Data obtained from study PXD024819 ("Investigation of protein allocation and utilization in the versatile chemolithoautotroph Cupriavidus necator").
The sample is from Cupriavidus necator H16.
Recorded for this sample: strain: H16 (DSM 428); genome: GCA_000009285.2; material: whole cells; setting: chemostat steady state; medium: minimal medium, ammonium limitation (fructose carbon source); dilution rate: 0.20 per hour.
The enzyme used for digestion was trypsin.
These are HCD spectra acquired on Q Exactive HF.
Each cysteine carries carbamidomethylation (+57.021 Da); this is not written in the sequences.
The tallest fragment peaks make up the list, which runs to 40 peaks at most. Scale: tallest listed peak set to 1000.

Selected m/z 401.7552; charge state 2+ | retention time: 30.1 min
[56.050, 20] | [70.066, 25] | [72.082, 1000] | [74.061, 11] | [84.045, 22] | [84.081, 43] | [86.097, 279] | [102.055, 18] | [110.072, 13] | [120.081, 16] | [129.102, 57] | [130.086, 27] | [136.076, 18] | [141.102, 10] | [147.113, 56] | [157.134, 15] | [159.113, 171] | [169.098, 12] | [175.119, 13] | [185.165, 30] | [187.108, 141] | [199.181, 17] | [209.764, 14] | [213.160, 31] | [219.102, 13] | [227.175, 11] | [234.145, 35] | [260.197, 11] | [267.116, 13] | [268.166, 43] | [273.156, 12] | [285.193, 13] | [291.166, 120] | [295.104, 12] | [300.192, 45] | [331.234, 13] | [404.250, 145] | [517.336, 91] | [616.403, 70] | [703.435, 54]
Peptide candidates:
1. VSVILGSK	99%
Modified residues: none
Calculated monoisotopic mass: 801.4960 Da
Intensity explained: 90%
From protein: Fructose-1,6-bisphosphatase class 1 1 (fbp1, Q0KCY0)
Residues: 314-321
Fragment assignments: y1 at 147.11, y2 at 234.15, y3 at 291.17, y4 at 404.25, y5 at 517.34, y6 at 616.40, y7 at 703.44, b2 at 187.11, y1-H2O at 129.10, y1-NH3 at 130.09, y3-H2O at 273.16, y6-NH3²⁺ at 300.19, b2-H2O at 169.10, b3-H2O at 268.17, a2 at 159.11, int VI-CO at 185.17, int IL-CO at 199.18, int VI at 213.16, int IL at 227.18, imm V at 72.08, imm K-NH3 at 84.08, imm L/I at 86.10